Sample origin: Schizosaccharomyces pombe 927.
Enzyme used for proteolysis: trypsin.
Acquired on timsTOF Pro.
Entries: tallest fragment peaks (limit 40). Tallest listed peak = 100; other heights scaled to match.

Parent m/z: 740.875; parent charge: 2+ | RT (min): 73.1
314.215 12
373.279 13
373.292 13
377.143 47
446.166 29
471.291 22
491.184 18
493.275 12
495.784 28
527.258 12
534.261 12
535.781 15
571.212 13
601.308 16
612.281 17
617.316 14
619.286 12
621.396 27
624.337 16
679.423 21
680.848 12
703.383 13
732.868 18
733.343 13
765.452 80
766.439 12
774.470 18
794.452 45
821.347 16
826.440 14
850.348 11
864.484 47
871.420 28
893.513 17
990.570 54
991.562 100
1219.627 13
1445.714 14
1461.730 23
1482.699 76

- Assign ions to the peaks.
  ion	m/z
y3	373.279
y5	621.396
y7	765.452
y8	893.513
y9	990.570
y9^2	495.784
y11	1219.627
b3	377.143
b4	491.184
y11-H2O^2	601.308
b5-NH3	571.212

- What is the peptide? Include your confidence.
  NFDNPQSGFTILK (confidence 99%)

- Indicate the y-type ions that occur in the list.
  y3, y5, y7, y8, y9 and y11.

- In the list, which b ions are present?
  b3 and b4.